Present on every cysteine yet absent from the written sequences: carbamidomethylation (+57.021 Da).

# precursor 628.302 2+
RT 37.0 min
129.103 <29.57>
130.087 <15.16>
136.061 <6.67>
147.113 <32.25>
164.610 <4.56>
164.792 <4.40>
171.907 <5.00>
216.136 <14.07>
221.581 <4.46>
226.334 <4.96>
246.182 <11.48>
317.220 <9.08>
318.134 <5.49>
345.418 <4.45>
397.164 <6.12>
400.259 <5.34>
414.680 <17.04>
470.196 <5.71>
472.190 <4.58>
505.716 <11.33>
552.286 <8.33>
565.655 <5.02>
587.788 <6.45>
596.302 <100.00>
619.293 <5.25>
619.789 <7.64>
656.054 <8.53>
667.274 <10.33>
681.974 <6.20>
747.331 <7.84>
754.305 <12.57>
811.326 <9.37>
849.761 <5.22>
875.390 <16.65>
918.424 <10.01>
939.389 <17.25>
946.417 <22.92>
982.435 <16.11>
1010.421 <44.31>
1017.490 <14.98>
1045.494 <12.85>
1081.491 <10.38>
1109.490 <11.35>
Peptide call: RMMM(ox)TSGQAVK, probability 0.35; or RMM(ox)MTSGQAVK, probability 0.35; or RM(ox)MMTSGQAVK, probability 0.30
Peak labels, assuming the first:
  596.302 parent-CH4SO^2
  1010.421 b9
  147.113 y1
  129.103 y1-H2O
  939.389 b8
  875.390 b8-CH4SO
  130.087 y1-NH3
  1045.494 b10-CH4SO
  754.305 b6
  246.182 y2
  1109.490 b10
  505.716 b9^2
  1081.491 y10-H2O
  667.274 b5
  811.326 b7
  317.220 y3
  747.331 b7-CH4SO
  619.789 parent-NH3^2
  397.164 b7-H2O^2
  470.196 b8^2
  619.293 parent-H2O^2

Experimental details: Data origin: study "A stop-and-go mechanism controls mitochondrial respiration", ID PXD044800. Species: Saccharomyces cerevisiae. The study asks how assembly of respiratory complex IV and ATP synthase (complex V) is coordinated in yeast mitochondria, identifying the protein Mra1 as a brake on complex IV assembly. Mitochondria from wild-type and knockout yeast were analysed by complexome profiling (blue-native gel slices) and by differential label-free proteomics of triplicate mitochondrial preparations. Sample conditions: material: mitochondria. Proteins were proteolysed with trypsin. Spectra from Orbitrap Exploris 480.